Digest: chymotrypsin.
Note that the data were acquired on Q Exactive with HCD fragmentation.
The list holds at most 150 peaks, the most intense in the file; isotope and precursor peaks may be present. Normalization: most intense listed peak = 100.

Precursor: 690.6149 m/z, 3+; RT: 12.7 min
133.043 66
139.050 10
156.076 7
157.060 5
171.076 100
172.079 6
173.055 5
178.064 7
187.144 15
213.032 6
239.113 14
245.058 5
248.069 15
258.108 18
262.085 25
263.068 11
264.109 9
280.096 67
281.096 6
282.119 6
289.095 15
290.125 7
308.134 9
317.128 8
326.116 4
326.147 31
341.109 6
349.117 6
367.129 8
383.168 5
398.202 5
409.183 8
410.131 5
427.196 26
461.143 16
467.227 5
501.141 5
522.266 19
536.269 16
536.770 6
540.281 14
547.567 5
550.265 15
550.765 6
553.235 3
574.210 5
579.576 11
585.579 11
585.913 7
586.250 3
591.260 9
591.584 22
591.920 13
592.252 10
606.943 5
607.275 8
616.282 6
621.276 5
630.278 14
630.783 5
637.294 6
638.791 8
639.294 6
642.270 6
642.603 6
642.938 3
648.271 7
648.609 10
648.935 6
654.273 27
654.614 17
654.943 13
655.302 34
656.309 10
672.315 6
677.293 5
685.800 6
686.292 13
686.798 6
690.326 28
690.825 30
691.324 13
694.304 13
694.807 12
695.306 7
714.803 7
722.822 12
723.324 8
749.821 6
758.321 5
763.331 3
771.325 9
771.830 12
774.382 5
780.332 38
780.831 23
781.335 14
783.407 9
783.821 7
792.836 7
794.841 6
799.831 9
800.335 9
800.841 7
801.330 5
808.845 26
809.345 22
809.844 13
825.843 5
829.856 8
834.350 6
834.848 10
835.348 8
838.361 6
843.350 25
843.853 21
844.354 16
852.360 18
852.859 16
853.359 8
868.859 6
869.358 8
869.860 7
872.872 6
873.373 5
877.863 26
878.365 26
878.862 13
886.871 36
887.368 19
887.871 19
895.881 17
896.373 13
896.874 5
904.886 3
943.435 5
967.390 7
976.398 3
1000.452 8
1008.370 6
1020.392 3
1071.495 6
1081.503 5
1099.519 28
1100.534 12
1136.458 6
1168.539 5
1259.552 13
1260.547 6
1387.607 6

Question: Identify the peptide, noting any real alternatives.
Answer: STHTLDKC(+57.02)GVC(+57.02)QGDGSSC(+57.02)T, probability 99%

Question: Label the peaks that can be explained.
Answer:
ion	m/z
y2	280.096
y3	367.129
b3	326.147
b4	427.196
b5	540.281
b6	655.302
b7	783.407
b8	943.435
b9	1000.452
b10	1099.519
b10++	550.265
b11	1259.552
b11++	630.278
b12	1387.607
b12++	694.304
b13++	722.822
b14++	780.332
b15++	808.845
b16++	852.360
b17++	895.881
y2-H2O	262.085
y3-H2O	349.117
b2-H2O	171.076
b3-H2O	308.134
b4-H2O	409.183
b5-H2O	522.266
b6-H2O	637.294
b10-H2O	1081.503
b11-H2O++	621.276
b12-NH3++	685.800
b14-H2O++	771.325
b14-NH3++	771.830
b15-H2O++	799.831
b16-H2O++	843.350
b17-H2O++	886.871
b18-NH3++	967.390
GD internal	173.055
TH internal	239.113
SC(+57.02) internal	248.069
C(+57.02)Q internal	289.095
C(+57.02)GV internal	317.128
C(+57.02)QGD internal	461.143
HTLD internal	467.227
imm. C(cam)	133.043
b2-H2O isotope	172.079
y2 isotope	281.096
b10++ isotope	550.765
b11++ isotope	630.783
b6 isotope	656.309
b12++ isotope	694.807
b12++ 2nd isotope	695.306
b13++ isotope	723.324
b14++ isotope	780.831
b14++ 2nd isotope	781.335
b15-H2O++ isotope	800.335
b15-H2O++ 2nd isotope	800.841
b15++ isotope	809.345
b15++ 2nd isotope	809.844
b16-H2O++ isotope	843.853
b16-H2O++ 2nd isotope	844.354
b16++ isotope	852.859
b16++ 2nd isotope	853.359
b17-H2O++ isotope	887.368
b17-H2O++ 2nd isotope	887.871
b11 isotope	1260.547

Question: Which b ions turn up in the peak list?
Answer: b3, b4, b5, b6, b7, b8, b9, b10, b11, b12, b13, b14, b15, b16 and b17.

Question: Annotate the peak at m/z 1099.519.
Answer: m/z 1099.519 is assigned as b10, that is, the first 10 residues (STHTLDKCGV), charge 1+.

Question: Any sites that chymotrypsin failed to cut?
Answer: Missed after L5; count 1.

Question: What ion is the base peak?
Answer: The identity of the m/z 171.076 peak is b2-H2O: the first 2 residues (ST), charge 1+ after loss of water.